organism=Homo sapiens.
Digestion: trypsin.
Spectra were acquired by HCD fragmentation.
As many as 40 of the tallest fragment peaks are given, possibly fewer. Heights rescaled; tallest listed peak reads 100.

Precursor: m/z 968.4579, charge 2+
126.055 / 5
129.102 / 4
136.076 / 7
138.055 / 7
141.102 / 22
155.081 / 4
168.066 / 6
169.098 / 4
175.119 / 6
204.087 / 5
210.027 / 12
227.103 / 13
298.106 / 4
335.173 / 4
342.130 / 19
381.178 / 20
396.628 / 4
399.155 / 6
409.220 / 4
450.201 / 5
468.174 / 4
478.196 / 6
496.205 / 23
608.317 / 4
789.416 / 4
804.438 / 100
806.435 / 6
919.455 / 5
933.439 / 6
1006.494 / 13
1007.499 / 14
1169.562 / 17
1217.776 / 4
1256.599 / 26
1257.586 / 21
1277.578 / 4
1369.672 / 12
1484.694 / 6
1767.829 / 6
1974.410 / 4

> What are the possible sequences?
APGPEDLSYSDPVAQSFR
Confidence: 0.99

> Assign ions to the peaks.
y1 175.12; y3 409.22; y5 608.32; y7 804.44; y8 919.46; y9 1006.49; y10 1169.56; y11 1256.60; y12 1369.67; y13 1484.69; y16 1767.83; b2 169.10; a2 141.10; int. PG 155.08; int. PE 227.10; int. PED 342.13; int. PGPE 381.18; int. GPED 399.16; int. PGPED 496.21; immonium Y 136.08; y9 13C 1007.50